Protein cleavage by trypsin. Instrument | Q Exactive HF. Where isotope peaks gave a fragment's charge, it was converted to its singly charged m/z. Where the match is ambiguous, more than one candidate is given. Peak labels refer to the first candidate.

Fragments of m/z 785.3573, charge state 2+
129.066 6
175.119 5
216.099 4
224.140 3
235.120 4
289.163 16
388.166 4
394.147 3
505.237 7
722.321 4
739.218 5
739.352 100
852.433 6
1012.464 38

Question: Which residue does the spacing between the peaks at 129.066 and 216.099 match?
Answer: That is a gap of 87.033, so it matches serine (S) (residue mass 87.032).

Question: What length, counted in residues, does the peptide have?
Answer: Peptide length = 15 residues.

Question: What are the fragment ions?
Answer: b2+ 129.07; y1+ 175.12; b3+ 216.10; PH internal 235.12; y2+ 289.16; GGIC(+57.02) internal 388.17; y4+ 505.24; y6-NH3+ 722.32; y6+ 739.35; y7+ 852.43; y8+ 1012.46

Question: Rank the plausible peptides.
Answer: GASDGGIC(+57.02)IPHSENR
Reliability: almost certain, 99%